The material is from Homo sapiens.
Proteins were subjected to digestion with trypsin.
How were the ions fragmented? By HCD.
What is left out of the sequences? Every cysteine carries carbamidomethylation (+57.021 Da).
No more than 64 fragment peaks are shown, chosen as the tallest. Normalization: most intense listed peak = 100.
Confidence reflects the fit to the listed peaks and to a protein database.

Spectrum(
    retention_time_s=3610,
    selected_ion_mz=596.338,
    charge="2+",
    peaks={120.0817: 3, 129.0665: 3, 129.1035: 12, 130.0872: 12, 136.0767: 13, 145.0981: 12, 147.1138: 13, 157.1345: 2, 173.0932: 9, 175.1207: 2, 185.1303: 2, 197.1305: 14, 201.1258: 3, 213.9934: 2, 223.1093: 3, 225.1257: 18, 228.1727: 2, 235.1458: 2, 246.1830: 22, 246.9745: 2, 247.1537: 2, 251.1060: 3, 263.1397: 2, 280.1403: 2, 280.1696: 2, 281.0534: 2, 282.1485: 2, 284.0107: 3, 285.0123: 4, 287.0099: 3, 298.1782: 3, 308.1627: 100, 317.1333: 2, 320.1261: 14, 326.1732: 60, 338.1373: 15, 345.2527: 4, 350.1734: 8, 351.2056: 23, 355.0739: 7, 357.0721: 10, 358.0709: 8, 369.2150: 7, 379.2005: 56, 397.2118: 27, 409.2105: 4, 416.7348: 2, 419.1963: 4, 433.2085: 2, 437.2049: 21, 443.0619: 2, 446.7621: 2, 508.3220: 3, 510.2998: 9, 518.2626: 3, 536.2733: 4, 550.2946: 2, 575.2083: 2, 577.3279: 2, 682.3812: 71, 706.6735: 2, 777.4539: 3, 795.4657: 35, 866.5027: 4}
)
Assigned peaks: 147.1138 = y1 +K | 246.1830 = y2 +V | 345.2527 = y3 +V | 508.3220 = y4 +Y | 298.1782 = y5(2+) +S | 682.3812 = y6 +S | 795.4657 = y7 +L | 866.5027 = y8 +A | 225.1257 = b2 +(pyro)-QI | 326.1732 = b3 +T | 397.2118 = b4 +A | 510.2998 = b5 +L | 129.1035 = y1-18 | 130.0872 = y1-17 | 228.1727 = y2-18 | 777.4539 = y7-18 | 308.1627 = b3-18 | 379.2005 = b4-18 | 197.1305 = a2 | 369.2150 = a4 | 145.0981 = internal TA-28 | 157.1345 = internal AL-28 | 173.0932 = internal TA | 185.1303 = internal AL | 201.1258 = internal LS | 223.1093 = internal SY-28 | 235.1458 = internal YV-28 | 251.1060 = internal SY | 263.1397 = internal YV | 320.1261 = internal SSY-18 | 338.1373 = internal SSY | 350.1734 = internal SYV | 437.2049 = internal SSYV | 136.0767 = immonium Y
Assignment: (pyro)-QITALSSYVVK (prob. 99%)
Mods: cyclisation to pyroglutamate on the N-terminus; Protein's organism: Homo sapiens; Neutral mass: 1190.661 Da; Order taken from the database: Q1-I2